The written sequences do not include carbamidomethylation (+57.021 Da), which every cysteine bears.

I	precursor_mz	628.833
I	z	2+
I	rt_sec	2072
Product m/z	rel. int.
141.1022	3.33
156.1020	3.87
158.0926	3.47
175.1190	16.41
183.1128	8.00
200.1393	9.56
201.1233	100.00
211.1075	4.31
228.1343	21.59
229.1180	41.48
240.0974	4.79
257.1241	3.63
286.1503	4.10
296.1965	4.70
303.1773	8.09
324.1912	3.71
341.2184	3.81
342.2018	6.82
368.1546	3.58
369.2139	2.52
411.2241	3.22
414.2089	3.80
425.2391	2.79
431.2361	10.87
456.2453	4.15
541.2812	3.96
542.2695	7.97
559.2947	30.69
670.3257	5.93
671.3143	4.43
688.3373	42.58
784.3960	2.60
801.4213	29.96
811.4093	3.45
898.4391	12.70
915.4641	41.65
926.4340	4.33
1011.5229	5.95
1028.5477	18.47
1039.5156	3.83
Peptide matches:
* DILNLEQQQR (0.99)
Modifications: none
Formula: C52H89N17O19
Intensity explained: 90%
Bond coverage: 8 of 9
Precursor neutral mass: 1255.651 Da
Residues whose order the peaks leave open: D1-I2
Assigned peaks:
- 158.0926: y1-NH3+
- 175.1190: y1+
- 200.1393: int(LN-CO)
- 201.1233: a2+
- 211.1075: b2-H2O+
- 228.1343: int(LN)
- 229.1180: b2+
- 257.1241: int(QQ)
- 286.1503: y2-NH3+
- 303.1773: y2+
- 324.1912: b3-H2O+
- 341.2184: int(ILN)
- 342.2018: b3+
- 414.2089: y3-NH3+
- 431.2361: y3+
- 456.2453: b4+
- 541.2812: y4-H2O+
- 542.2695: y4-NH3+
- 559.2947: y4+
- 670.3257: y5-H2O+
- 671.3143: y5-NH3+
- 688.3373: y5+
- 784.3960: y6-NH3+
- 801.4213: y6+
- 898.4391: y7-NH3+
- 915.4641: y7+
- 1011.5229: y8-NH3+
- 1028.5477: y8+

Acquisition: Conditions of this sample: run type: standard. Spectra were acquired by HCD fragmentation. Sample: chemically synthesised peptides.